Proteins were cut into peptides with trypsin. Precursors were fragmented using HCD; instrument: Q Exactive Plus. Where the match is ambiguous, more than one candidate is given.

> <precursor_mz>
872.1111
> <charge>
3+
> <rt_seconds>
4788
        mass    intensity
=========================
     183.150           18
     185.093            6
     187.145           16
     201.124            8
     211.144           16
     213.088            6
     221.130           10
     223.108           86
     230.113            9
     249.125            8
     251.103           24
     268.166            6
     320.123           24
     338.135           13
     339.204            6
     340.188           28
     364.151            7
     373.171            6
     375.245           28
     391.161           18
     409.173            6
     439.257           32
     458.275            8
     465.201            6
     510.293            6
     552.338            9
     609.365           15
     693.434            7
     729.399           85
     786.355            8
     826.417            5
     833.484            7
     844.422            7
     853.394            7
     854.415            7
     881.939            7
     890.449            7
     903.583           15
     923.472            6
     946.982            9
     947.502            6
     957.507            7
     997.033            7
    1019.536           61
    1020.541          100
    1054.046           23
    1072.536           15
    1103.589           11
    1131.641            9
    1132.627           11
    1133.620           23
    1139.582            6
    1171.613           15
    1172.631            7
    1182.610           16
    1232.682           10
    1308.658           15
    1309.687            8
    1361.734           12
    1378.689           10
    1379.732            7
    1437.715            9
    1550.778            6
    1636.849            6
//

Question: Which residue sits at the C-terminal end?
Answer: Arginine, symbol R.

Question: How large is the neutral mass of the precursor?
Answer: 2613.311 Da; that is (m/z − 1.00728) times 3.

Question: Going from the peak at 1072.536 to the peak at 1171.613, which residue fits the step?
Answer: The gap is 99.077, which matches valine (V), residue mass 99.068.

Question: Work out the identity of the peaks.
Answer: 375.245 y3, 729.399 y6, 844.422 y7, 957.507 y8, 1072.536 y9, 1171.613 y10, 1308.658 y11, 1437.715 y12, 1550.778 y13, 826.417 y14²⁺, 890.449 y15²⁺, 946.982 y16²⁺, 1054.046 y18²⁺, 1103.589 y19²⁺, 1182.610 y21²⁺, 251.103 b2, 338.135 b3, 409.173 b4, 881.939 y15-NH3²⁺, 320.123 b3-H2O, 391.161 b4-H2O, 223.108 a2, 185.093 int DP-CO, 213.088 int DP, 230.113 int QT, 373.171 int SAVD

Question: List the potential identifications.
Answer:
1) SYSAVDVLQTLEHVDLDPQEPPR[Label:13C(6)]: 99%

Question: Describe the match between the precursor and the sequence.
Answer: The mass error is +3.7 ppm, as the calculated m/z is 872.1079.

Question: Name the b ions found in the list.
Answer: b2, b3 and b4.

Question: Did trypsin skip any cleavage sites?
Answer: There are none.